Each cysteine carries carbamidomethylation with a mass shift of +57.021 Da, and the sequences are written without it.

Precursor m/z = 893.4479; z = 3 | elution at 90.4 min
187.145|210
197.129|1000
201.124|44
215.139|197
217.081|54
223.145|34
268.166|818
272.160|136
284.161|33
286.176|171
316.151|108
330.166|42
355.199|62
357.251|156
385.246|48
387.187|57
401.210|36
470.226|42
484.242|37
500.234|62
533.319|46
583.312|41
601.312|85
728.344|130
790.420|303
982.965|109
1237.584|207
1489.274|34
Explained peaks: y4 at 533.319; y7 +AGE at 790.420; y12 at 1237.584; y19++ at 982.965; b2 +IT at 215.139; b3 +A at 286.176; b4 +V at 385.246; b6 +TD at 601.312; b2-H2O at 197.129; b3-H2O at 268.166; b6-H2O at 583.312; a2 at 187.145; a4 at 357.251; internal VT at 201.124; internal TD at 217.081; internal TAV at 272.160; internal PVS at 284.161; internal VTD at 316.151; internal TDL at 330.166; internal AVTD at 387.187; internal PVSTD at 500.234
Peptide call: ITAVTDLPVSTDLDAGFGDAGETTRR
P(correct): 90%
Calculated monoisotopic mass: 2677.3195 Da
Precursor error: +0.9 ppm
Neutral mass: 2677.322 Da
Order taken from the database: I1-T2, T5-D6, P8-D14, A15-D19, A20-E22, T23-R26

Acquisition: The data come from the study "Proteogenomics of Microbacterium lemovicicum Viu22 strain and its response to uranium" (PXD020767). This one is from Microbacterium sp. LEw-1055. Experimental condition: strain: Viu22. Protein cleavage by trypsin. The instrument used was Q Exactive HF.